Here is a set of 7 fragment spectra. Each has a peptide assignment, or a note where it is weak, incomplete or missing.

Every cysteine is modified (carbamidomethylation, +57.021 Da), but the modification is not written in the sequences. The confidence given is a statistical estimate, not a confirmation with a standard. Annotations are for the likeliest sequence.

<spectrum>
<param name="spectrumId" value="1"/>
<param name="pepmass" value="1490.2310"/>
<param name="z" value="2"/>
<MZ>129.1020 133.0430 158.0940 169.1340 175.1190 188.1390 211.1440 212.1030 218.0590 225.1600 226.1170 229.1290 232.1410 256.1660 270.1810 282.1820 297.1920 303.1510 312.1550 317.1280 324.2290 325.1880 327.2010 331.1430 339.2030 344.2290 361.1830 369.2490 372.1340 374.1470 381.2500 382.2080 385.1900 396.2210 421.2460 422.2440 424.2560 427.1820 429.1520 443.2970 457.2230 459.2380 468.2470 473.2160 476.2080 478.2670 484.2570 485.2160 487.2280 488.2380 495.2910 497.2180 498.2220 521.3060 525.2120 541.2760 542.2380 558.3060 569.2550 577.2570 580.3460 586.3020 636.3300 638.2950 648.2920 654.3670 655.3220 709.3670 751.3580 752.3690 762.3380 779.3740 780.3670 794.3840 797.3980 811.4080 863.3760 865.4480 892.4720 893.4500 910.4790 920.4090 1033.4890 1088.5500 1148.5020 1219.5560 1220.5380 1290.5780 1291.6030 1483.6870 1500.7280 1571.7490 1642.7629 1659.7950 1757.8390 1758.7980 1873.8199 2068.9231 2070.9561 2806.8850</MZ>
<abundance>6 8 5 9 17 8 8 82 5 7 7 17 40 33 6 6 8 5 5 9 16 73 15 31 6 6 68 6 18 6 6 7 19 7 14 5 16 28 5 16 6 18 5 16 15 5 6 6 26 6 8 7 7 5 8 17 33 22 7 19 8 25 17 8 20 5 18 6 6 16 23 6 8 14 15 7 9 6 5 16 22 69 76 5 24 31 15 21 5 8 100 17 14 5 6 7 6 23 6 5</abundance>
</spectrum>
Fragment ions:
| m/z | ion |
|---|---|
| 175.1190 | y(1) +R |
| 232.1410 | y(2) +G |
| 361.1830 | y(3) +E |
| 476.2080 | y(4) +D |
| 577.2570 | y(5) +T |
| 648.2920 | y(6) +A |
| 762.3380 | y(7) +N |
| 863.3760 | y(8) +T |
| 920.4090 | y(9) +G |
| 1033.4890 | y(10) +I |
| 1148.5020 | y(11) +D |
| 1219.5560 | y(12) +A |
| 1290.5780 | y(13) +A |
| 1500.7280 | y(15) +PL |
| 1571.7490 | y(16) +A |
| 1757.8390 | y(18) +DA |
| 256.1660 | b(3) +VGV |
| 369.2490 | b(4) +L |
| 586.3020 | b(6) +GC |
| 797.3980 | b(8) +PN |
| 910.4790 | b(9) +L |
| 158.0940 | y(1)-NH3 |
| 1483.6870 | y(15)-NH3 |
| 780.3670 | b(8)-NH3 |
| 892.4720 | b(9)-H2O |
| 893.4500 | b(9)-NH3 |
| 129.1020 | a(2) |
| 558.3060 | a(6) |
| 211.1440 | int LP |
| 212.1030 | int PN |
| 218.0590 | int GC |
| 270.1810 | int GVL |
| 282.1820 | int APL |
| 312.1550 | int PVD |
| 325.1880 | int PNL |
| 327.2010 | int GVLG |
| 331.1430 | int LGC |
| 372.1340 | int CPN |
| 424.2560 | int NLPV |
| 427.1820 | int PVDD |
| 429.1520 | int GCPN |
| 468.2470 | int PLAAD |
| 485.2160 | int CPNL |
| 498.2220 | int PVDDA |
| 521.3060 | int PNLPV |
| 569.2550 | int PVDDAA |
| 636.3300 | int PNLPVD |
| 133.0430 | immonium C(cam) |
Best hit: VGVLGCPNLPVDDAAPLAADIGTNATDEGR with an M+1 precursor
Conf.: 99%
Backbone bonds with an ion: 21 of 29
Source protein: 3'(2'),5'-bisphosphate nucleotidase (NCU04069, Q7RZE9)
Organism: Neurospora crassa
Order not shown by the fragments: V1-V3, G5-C6, P7-N8, P10-D12, D13-A14, P16-L17

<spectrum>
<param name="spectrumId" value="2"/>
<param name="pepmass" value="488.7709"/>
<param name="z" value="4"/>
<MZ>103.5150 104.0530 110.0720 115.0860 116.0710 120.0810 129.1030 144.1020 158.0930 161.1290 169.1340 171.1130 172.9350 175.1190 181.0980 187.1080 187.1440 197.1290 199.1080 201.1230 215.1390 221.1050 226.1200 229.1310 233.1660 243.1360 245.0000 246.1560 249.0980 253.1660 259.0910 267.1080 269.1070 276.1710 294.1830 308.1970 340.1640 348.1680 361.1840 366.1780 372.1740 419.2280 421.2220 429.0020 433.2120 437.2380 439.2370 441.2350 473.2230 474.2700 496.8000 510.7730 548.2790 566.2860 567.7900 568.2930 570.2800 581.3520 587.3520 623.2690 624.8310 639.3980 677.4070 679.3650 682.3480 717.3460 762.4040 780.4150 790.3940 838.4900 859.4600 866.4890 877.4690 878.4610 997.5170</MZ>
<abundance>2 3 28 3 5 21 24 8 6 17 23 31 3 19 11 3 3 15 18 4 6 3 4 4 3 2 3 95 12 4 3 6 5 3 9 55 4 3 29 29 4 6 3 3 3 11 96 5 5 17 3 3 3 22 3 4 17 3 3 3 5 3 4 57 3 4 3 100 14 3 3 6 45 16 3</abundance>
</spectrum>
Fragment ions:
| m/z | ion |
|---|---|
| 175.1190 | y(1) +R |
| 246.1560 | y(2) +A |
| 361.1840 | y(3) +D |
| 181.0980 | y(3) 2+ |
| 474.2700 | y(4) +L |
| 587.3520 | y(5) +L |
| 294.1830 | y(5) 2+ |
| 366.1780 | b(3) +VEH |
| 624.8310 | b(11) 2+ |
| 158.0930 | y(1)-NH3 |
| 229.1310 | y(2)-NH3 |
| 348.1680 | b(3)-H2O |
| 623.2690 | b(6)-H2O |
| 201.1230 | a(2) |
| 340.1640 | int PQN |
| 104.0530 | immonium M |
| 110.0720 | immonium H |
Best hit: VEHMGSLLRPQNLLDAR with an M+3 precursor
Conf.: 80%
Not ruled out: VEHMGSLLRPQN(deam)LLDAR with an M+2 precursor (prob. 10%)
The 1 Da shift has two readings: isotope or deamidation.
Source protein: 5-methyltetrahydropteroyltriglutamate-homocysteine methyltransferase (NCU08434, Q1K8P1)
Organism: Neurospora crassa

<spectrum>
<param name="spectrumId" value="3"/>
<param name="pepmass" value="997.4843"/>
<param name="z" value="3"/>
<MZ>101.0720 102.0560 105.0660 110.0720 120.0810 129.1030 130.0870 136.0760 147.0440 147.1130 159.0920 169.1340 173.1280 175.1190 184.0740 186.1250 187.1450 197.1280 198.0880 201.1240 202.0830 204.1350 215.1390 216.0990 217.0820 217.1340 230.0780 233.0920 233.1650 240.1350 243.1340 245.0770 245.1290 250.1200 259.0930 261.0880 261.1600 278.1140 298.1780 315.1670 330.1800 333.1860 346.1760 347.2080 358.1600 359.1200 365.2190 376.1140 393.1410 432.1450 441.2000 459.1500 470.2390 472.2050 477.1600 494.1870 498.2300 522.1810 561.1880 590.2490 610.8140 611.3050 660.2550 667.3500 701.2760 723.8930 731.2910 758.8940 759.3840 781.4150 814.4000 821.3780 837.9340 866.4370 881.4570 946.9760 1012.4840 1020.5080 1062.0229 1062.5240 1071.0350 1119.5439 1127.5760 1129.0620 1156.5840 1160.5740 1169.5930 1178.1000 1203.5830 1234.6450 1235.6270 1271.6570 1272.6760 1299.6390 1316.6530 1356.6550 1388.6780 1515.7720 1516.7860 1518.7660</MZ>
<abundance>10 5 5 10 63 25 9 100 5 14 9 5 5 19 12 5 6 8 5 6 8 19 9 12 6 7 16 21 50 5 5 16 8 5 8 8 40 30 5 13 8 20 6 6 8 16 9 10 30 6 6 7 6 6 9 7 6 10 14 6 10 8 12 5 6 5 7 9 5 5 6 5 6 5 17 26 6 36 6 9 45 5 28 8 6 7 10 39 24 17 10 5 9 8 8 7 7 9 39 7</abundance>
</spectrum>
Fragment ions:
| m/z | ion |
|---|---|
| 175.1190 | y(1) +R |
| 333.1860 | y(3) +AS |
| 610.8140 | y(11) 2+ |
| 667.3500 | y(12) 2+ +I |
| 723.8930 | y(13) 2+ +L |
| 837.9340 | y(15) 2+ +NN |
| 881.4570 | y(16) 2+ +S |
| 946.9760 | y(17) 2+ +M |
| 1020.5080 | y(18) 2+ +F |
| 1071.0350 | y(19) 2+ +T |
| 1127.5760 | y(20) 2+ +L |
| 1178.1000 | y(21) 2+ +T |
| 1234.6450 | y(22) 2+ +L |
| 1356.6550 | y(24) 2+ +DE |
| 278.1140 | b(2) +YN |
| 393.1410 | b(3) +D |
| 522.1810 | b(4) +E |
| 245.1290 | y(2)-NH3 |
| 1203.5830 | y(11)-NH3 |
| 1316.6530 | y(12)-NH3 |
| 1062.0229 | y(19)-H2O 2+ |
| 1062.5240 | y(19)-NH3 2+ |
| 1169.5930 | y(21)-NH3 2+ |
| 261.0880 | b(2)-NH3 |
| 376.1140 | b(3)-NH3 |
| 250.1200 | a(2) |
| 494.1870 | a(4) |
| 184.0740 | int SN-H2O |
| 187.1450 | int LT-CO |
| 197.1280 | int LT-H2O |
| 202.0830 | int SN |
| 215.1390 | int LT |
| 217.0820 | int DE-CO |
| 230.0780 | int ND |
| 243.1340 | int EL |
| 245.0770 | int DE |
| 358.1600 | int DEL |
| 359.1200 | int NDE |
| 472.2050 | int NDEL |
| 102.0560 | immonium E |
| 120.0810 | immonium F |
| 136.0760 | immonium Y |
Best hit: YNDELTLTFMSNNLIGGFNNRLEASR with an M+1 precursor
Conf.: 99%
Backbone bonds with an ion: 15 of 25
Source protein: Elongation factor 1-gamma (NCU03826, Q7S7R7)
Organism: Neurospora crassa
Order not shown by the fragments: Y1-N2, G16-E23, A24-S25

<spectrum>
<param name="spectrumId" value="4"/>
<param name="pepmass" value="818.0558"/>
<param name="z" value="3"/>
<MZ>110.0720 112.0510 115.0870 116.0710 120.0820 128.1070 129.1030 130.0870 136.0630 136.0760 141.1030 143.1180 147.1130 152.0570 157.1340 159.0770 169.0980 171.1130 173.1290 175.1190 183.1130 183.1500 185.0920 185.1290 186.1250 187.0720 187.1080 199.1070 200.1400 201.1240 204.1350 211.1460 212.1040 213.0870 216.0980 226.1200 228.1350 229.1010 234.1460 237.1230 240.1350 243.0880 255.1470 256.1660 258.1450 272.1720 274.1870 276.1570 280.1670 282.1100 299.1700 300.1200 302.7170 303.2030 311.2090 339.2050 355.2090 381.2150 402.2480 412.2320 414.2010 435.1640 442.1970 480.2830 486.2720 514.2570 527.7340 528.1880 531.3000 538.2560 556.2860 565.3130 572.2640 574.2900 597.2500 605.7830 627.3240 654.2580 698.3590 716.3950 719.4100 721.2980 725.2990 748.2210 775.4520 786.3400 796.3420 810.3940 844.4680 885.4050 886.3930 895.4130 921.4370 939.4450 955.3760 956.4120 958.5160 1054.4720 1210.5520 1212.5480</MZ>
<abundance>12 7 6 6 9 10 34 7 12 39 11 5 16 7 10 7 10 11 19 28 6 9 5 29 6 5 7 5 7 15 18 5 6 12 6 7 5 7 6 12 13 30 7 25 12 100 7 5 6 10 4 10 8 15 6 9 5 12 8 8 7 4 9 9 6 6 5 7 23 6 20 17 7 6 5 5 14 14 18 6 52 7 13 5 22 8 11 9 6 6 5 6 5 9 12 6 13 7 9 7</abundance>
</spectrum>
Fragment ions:
| m/z | ion |
|---|---|
| 175.1190 | y(1) +R |
| 272.1720 | y(2) +P |
| 654.2580 | y(6) |
| 725.2990 | y(7) +A |
| 796.3420 | y(8) +A |
| 895.4130 | y(9) +V |
| 185.1290 | b(2) +AL |
| 256.1660 | b(3) +A |
| 255.1470 | y(2)-NH3 |
| 355.2090 | y(3)-H3PO4 |
| 412.2320 | y(4)-H3PO4 |
| 556.2860 | y(6)-H3PO4 |
| 627.3240 | y(7)-H3PO4 |
| 698.3590 | y(8)-H3PO4 |
| 157.1340 | a(2) |
| 216.0980 | int AGS |
| 240.1350 | int SVA-H2O |
| 258.1450 | int SVA |
| 299.1700 | int VAAG |
Best hit: ALAPPSPSPSVGSVAS(ph)AVAAGSGT(ph)PR with an M+1 precursor
Conf.: 30%
Not ruled out: ALAPPSPS(ph)PSVGSVASAVAAGSGT(ph)PR with an M+1 precursor (prob. 20%); ALAPPS(ph)PSPSVGSVASAVAAGSGT(ph)PR with an M+1 precursor (prob. 20%); ALAPPSPSPSVGS(ph)VASAVAAGSGT(ph)PR with an M+1 precursor (prob. 10%); other (prob. 20%)
The site of the modification is ambiguous.

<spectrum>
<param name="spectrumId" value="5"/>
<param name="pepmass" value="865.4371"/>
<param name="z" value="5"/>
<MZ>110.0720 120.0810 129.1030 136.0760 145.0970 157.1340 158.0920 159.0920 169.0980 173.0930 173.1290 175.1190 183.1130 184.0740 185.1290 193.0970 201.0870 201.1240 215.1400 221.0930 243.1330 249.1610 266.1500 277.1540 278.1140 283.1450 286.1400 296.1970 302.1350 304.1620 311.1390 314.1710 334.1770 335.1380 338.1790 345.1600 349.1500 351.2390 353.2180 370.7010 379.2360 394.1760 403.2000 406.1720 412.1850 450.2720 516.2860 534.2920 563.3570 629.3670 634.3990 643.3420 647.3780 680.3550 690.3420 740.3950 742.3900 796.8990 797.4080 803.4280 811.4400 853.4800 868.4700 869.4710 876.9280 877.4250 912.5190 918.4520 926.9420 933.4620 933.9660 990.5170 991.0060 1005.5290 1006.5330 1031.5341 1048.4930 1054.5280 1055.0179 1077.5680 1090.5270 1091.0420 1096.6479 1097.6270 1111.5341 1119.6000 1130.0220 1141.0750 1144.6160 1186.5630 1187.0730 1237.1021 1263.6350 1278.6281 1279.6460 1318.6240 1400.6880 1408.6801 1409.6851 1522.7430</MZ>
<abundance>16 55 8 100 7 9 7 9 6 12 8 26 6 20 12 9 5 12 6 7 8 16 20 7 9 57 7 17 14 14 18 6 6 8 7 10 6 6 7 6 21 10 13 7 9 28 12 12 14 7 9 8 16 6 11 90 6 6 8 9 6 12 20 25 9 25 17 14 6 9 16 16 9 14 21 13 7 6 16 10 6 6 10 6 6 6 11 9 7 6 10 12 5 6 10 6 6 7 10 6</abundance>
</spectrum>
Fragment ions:
| m/z | ion |
|---|---|
| 175.1190 | y(1) +R |
| 304.1620 | y(2) +E |
| 643.3420 | y(5) +PLE |
| 740.3950 | y(6) +P |
| 370.7010 | y(6) 2+ |
| 853.4800 | y(7) +L |
| 1077.5680 | y(9) +SH |
| 1263.6350 | y(10) +W |
| 926.9420 | y(14) 2+ |
| 1048.4930 | y(16) 2+ +NE |
| 1130.0220 | y(17) 2+ +Y |
| 1186.5630 | y(18) 2+ +L |
| 1237.1021 | y(19) 2+ +T |
| 1318.6240 | y(20) 2+ +Y |
| 201.1240 | b(2) +IS |
| 534.2920 | b(5) +LYG |
| 647.3780 | b(6) +I |
| 912.5190 | b(9) +PPA |
| 1096.6479 | b(11) +LA |
| 158.0920 | y(1)-NH3 |
| 183.1130 | b(2)-H2O |
| 296.1970 | b(3)-H2O |
| 516.2860 | b(5)-H2O |
| 629.3670 | b(6)-H2O |
| 173.1290 | a(2) |
| 266.1500 | int PPA |
| 334.1770 | int LYG |
| 335.1380 | int GYN |
| 349.1500 | int YNA |
| 353.2180 | int PALA |
| 379.2360 | int IPPA |
| 406.1720 | int AGYN |
| 450.2720 | int PPALA |
| 563.3570 | int PPALAL |
| 110.0720 | immonium H |
| 136.0760 | immonium Y |
| 159.0920 | immonium W |
| 1187.0730 | y(18) 2+ 13C |
Best hit: ISLYGIPPALALAGYNAYTLYNEHWEHWSHLPPLEER with an M+2 precursor
Conf.: 85%
Not ruled out: ISLYGIPPALALAGYN(deam)AYTLYNEHWEHWSHLPPLEER with an M+1 precursor (prob. 10%)
The 1 Da shift has two readings: isotope or deamidation.
Backbone bonds with an ion: 18 of 36
Source protein: Cytochrome c oxidase subunit 13, mitochondrial (eat-5, V5IRD7)
Organism: Neurospora crassa
Order not shown by the fragments: I1-S2, L3-G5, P7-A9, L10-A11, L12-A17, N22-E23, H24-H27, S29-H30, P33-E35

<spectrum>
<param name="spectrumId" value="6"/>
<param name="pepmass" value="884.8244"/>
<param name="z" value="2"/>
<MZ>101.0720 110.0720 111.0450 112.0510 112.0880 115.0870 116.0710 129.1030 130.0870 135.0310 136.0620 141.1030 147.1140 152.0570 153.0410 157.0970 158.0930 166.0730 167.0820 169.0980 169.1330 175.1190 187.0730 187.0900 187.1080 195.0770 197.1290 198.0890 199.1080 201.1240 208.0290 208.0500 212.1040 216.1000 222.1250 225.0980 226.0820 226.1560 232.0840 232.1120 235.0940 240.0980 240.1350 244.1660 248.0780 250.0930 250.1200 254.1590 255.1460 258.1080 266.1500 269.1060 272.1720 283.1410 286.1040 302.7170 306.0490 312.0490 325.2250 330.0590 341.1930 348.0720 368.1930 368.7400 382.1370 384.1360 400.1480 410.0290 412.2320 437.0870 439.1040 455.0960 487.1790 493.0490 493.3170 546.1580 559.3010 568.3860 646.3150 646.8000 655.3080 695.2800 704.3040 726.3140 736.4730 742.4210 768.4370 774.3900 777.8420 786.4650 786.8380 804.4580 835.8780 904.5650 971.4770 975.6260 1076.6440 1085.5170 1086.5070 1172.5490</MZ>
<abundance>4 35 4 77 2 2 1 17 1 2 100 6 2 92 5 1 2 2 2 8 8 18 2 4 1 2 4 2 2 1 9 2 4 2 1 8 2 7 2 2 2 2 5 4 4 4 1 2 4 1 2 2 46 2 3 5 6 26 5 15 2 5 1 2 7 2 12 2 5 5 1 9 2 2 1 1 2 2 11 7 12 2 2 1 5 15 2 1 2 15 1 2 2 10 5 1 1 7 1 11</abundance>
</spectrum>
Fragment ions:
| m/z | ion |
|---|---|
| 175.1190 | y(1) +R |
| 272.1720 | y(2) +P |
| 400.1480 | b(3) +MMH |
| 487.1790 | b(4) +S |
| 158.0930 | y(1)-NH3 |
| 254.1590 | y(2)-H2O |
| 255.1460 | y(2)-NH3 |
| 341.1930 | y(3)-H3PO4 |
| 412.2320 | y(4)-H3PO4 |
| 559.3010 | y(5)-H3PO4 |
| 774.3900 | y(7)-H3PO4 |
| 704.3040 | y(12)-H3PO4 2+ |
| 382.1370 | b(3)-H2O |
| 235.0940 | a(2) |
| 101.0720 | immonium Q |
| 110.0720 | immonium H |
| 112.0880 | immonium R-NH3 |
Best hit: MMHSNS(ph)QQSFAS(ph)PR with an M+1 precursor
Conf.: 45%
Not ruled out: MMHS(ph)NSQQSFAS(ph)PR with an M+1 precursor (prob. 25%); other (prob. 30%)
The site of the modification is ambiguous.

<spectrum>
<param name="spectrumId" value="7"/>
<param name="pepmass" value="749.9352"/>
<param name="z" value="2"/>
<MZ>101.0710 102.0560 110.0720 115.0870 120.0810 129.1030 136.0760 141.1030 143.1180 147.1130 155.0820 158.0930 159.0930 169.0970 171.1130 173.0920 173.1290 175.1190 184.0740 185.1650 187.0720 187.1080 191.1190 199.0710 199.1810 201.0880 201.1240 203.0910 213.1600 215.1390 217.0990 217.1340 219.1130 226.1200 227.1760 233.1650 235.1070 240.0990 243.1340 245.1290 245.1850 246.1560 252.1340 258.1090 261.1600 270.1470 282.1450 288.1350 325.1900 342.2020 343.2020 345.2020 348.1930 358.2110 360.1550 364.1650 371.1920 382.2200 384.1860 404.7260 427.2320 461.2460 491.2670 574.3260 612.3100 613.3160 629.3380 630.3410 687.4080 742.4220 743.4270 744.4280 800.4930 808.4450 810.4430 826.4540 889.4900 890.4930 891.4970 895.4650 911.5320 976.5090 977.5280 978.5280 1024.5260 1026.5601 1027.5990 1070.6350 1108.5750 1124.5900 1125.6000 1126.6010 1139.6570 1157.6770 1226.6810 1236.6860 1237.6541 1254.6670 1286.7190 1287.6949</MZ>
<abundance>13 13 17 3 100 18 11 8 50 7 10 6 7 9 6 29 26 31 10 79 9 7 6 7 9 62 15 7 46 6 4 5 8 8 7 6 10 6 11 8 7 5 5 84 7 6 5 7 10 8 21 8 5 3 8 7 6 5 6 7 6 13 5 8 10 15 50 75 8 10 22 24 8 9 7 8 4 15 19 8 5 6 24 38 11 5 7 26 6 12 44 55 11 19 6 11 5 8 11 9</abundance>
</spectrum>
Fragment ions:
| m/z | ion |
|---|---|
| 245.1850 | y(2) +IL |
| 1070.6350 | y(9) |
| 1157.6770 | y(10) +S |
| 1286.7190 | y(11) +E |
| 213.1600 | b(2) +VL |
| 342.2020 | b(3) +E |
| 810.4430 | b(7) |
| 1254.6670 | b(11) |
| 227.1760 | y(2)-H2O |
| 1139.6570 | y(10)-H2O |
| 889.4900 | b(8)-H2O |
| 1236.6860 | b(11)-H2O |
| 1237.6541 | b(11)-NH3 |
| 185.1650 | a(2) |
| 1226.6810 | a(11) |
| 348.1930 | int FLS |
| 358.2110 | int PFL |
| 382.2200 | int PQR |
| 101.0710 | immonium Q |
| 102.0560 | immonium E |
| 120.0810 | immonium F |
Best hit: VLESPQRPFLSIL
Conf.: 55%
Not ruled out: other (prob. 45%)

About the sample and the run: Species of origin: Neurospora crassa. Digestion was done with trypsin. What were the spectra measured on? Q Exactive.